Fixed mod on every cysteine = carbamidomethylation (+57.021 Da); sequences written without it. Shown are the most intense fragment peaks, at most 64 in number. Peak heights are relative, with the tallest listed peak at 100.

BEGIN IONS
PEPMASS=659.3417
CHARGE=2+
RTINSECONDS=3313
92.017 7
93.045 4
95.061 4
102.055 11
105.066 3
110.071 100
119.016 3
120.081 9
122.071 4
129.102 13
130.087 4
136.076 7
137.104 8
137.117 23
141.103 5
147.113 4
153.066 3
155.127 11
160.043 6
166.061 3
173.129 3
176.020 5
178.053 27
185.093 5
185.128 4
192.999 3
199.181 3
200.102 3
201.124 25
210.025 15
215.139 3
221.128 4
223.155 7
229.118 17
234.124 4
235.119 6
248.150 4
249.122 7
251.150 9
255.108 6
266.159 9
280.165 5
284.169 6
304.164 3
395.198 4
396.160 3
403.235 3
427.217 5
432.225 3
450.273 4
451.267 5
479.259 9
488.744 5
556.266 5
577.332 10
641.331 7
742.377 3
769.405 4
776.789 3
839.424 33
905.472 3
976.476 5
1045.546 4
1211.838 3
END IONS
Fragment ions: 155.127 = y1 +K(+8) | 284.169 = y2 +E | 742.377 = y6 | 839.424 = y7 +P | 976.476 = y8 +H | 488.744 = y8^2 | 229.118 = b2 +DL | 479.259 = b4 +LH | 905.472 = b8 | 137.117 = y1-H2O | 266.159 = y2-H2O | 395.198 = y3-H2O | 201.124 = a2 | 451.267 = a4 | 185.093 = int PS | 223.155 = int LH-CO | 235.119 = int HP | 251.150 = int LH | 427.217 = int PSLE | 102.055 = E immonium | 110.071 = H immonium
Rank 1: DLLHPSLEEEK(+8)
Conf.: 99%
Alternatives: none in contention
Modifications: a heavy SILAC label on K11
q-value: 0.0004

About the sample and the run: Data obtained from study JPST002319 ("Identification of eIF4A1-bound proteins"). The biological material was derived from Homo sapiens. Conditions of this sample: strain: HEK293; material: cells; extract: streptavidin pulldown; silac mix: light naive cells vs heavy SBP-tagged eIF4A1-expressing cells. Protease for the digest: trypsin. The mass spectrometer used for acquisition was Q Exactive.